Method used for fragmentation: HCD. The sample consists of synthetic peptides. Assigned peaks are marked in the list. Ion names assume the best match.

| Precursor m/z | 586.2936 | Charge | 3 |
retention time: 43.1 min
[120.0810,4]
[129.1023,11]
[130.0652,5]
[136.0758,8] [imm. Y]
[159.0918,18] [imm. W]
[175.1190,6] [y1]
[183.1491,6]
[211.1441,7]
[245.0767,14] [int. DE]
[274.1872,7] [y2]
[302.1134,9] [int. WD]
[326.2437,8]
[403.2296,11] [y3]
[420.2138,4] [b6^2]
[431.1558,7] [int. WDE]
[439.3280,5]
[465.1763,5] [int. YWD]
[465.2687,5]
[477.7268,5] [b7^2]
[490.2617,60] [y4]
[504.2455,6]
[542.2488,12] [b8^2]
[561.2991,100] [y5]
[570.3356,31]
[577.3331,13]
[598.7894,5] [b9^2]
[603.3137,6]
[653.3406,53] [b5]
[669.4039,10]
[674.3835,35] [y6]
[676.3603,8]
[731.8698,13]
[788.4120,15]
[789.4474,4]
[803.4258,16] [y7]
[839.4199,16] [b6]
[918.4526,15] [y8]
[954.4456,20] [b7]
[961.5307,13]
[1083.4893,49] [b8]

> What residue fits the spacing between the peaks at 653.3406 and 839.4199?
Peak-to-peak difference 186.0793; matches tryptophan (W), residue mass 186.0793.

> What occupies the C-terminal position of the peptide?
Arginine, i.e. R.

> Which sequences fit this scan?
1) RYAVYWDELASEVR, probability 99%